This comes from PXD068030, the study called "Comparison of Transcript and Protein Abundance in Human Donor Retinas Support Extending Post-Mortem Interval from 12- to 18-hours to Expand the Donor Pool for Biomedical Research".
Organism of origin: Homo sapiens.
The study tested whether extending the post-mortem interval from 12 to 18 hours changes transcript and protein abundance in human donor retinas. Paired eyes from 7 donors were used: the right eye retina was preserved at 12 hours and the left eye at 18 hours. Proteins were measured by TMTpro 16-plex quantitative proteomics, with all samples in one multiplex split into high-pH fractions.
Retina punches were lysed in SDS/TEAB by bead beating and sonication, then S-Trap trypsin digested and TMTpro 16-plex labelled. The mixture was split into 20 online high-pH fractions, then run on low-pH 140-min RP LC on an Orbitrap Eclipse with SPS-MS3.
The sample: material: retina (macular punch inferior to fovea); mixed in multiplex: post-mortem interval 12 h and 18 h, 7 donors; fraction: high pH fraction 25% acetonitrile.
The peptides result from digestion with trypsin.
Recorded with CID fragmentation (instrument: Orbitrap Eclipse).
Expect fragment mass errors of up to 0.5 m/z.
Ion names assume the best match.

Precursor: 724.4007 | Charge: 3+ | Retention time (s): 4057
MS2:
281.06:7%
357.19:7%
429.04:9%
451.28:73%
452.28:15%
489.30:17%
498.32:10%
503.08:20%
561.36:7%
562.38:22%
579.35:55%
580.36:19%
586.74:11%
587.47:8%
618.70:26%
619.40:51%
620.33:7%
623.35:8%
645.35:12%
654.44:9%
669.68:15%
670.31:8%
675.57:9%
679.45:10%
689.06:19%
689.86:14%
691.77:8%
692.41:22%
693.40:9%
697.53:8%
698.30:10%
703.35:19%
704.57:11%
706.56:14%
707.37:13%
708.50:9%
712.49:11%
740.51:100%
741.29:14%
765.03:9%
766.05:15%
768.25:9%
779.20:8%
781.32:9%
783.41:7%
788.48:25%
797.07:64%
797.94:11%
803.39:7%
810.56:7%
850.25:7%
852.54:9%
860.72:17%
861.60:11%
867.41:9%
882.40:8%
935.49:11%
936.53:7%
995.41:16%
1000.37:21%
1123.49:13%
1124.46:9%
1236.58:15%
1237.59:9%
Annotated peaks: b10++ = 740.51; y1 = 451.28; b11++ = 797.07; y2 = 579.35; b8++ = 618.70; y3 = 692.41; b7++ or y2-NH3 = 562.38; y2 iso1 = 580.36; b6-H2O++ = 489.30; b6 = 995.41; b8 = 1236.58; y1 iso1 = 452.28; b7 = 1123.49; y8++ = 645.35; y5 = 935.49; b6++ = 498.32; y3 iso1 = 693.40; b4 = 781.32; b8 iso1 = 1237.59; b7 iso1 = 1124.46; b5 = 882.40; y2-H2O = 561.36; y5 iso1 = 936.53; y4-H2O = 803.39
Peptide: [+304.2071]-SEEMTLQINELQK[+304.2071]
Reliability: 99%
Other possibilities: -
Elemental formula: C81[13C]14H161N19[15N]4O31S
Calculated monoisotopic mass: 2170.1801 Da
Precursor mass error: +0.1 ppm
Protein match: A-kinase anchor protein 9 (AKAP9, Q99996)
Protein's organism: Homo sapiens
Neutral mass: 2170.180 Da
Order not shown by the fragments: S1-M4, N9-E10